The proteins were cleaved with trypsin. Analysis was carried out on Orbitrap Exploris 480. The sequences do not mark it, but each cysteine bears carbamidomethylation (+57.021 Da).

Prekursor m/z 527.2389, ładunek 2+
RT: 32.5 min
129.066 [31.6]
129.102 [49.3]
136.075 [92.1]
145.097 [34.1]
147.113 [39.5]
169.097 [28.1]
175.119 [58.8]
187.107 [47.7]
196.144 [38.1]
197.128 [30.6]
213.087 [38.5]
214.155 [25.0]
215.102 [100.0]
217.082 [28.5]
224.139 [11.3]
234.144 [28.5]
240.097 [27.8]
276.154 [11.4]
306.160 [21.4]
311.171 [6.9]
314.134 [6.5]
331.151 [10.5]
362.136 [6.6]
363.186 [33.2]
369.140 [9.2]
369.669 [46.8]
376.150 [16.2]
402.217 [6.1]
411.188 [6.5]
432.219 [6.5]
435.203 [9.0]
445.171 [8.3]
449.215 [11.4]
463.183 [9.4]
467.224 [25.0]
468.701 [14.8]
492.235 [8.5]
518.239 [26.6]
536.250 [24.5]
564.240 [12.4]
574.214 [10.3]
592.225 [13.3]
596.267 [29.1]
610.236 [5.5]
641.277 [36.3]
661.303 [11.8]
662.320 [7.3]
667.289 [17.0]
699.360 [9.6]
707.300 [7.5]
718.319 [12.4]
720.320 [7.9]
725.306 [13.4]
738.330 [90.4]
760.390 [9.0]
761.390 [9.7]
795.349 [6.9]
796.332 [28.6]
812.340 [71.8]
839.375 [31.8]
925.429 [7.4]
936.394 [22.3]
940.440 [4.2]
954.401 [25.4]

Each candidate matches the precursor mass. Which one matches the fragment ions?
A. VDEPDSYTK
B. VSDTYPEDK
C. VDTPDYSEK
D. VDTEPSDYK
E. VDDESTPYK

The peptide is VDTPDYSEK (C).

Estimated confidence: secure, 99%
Ion assignments:
215.10	b2+
136.08	imm. Y
738.33	y6+
129.10	y1-H2O+
187.11	a2+
369.67	y6++
147.11	y1+
213.09	internal PD
641.28	y5+
363.19	y3+
839.38	y7+
217.08	internal DT
518.24	p-H2O++
954.40	y8+
936.39	y8-H2O+
376.15	internal PDY
468.70	y8-H2O++
592.23	internal PDYSE
276.15	y2+
463.18	internal PDYS
720.32	y6-H2O+
314.13	internal DTP
411.19	y7-H2O++